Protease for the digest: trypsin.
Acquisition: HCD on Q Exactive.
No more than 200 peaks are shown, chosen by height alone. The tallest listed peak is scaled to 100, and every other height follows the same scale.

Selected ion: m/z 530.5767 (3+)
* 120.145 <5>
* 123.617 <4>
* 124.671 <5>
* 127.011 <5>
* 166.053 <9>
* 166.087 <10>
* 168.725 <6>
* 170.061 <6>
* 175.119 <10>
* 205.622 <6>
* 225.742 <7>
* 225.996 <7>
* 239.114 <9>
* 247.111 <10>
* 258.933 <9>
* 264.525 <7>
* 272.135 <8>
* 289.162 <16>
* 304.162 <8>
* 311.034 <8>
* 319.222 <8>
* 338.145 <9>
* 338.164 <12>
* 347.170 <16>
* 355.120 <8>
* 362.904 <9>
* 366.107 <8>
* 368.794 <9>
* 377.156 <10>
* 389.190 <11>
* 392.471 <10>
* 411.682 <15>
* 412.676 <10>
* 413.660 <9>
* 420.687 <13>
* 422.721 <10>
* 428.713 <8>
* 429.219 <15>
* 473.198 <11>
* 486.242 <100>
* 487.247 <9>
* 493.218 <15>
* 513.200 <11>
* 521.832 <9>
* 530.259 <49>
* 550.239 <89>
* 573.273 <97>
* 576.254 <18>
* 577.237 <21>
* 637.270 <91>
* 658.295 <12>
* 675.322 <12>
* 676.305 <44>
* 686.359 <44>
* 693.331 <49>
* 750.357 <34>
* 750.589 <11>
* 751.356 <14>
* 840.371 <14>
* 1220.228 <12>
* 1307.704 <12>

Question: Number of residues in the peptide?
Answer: 15 residues in total.

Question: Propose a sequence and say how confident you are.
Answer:
1. QQHAEVM(ox)LSGGM(ox)GGR [firm]

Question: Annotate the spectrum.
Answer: y1 +R (175.119), y3 +GG (289.162), y5 +GM(ox) (493.218), y5²⁺ (247.111), y6 +G (550.239), y7 +S (637.270), y8 +L (750.357), b6 (693.331), b6²⁺ (347.170), b7 +M(ox) (840.371), b7²⁺ (420.687), y3-NH3 (272.135), y5-CH4SO (429.219), y6-CH4SO (486.242), y7-CH4SO (573.273), y8-CH4SO (686.359), y13-H2O²⁺ (658.295), b2-H2O (239.114), b3-NH3 (377.156), b5-H2O (576.254), b5-NH3 (577.237), b6-H2O (675.322), b6-NH3 (676.305), b6-H2O²⁺ (338.164), b7-H2O²⁺ (411.682), int(HAE) (338.145), y6-CH4SO isotope (487.247), y8 isotope (751.356)

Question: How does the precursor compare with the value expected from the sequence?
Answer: theoretical_mz=530.5768; error=-0.2 ppm.

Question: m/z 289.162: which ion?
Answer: Assignment for m/z 289.162: y3, i.e. the last 3 residues (GGR), charge 1+.

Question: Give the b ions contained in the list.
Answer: b6 and b7.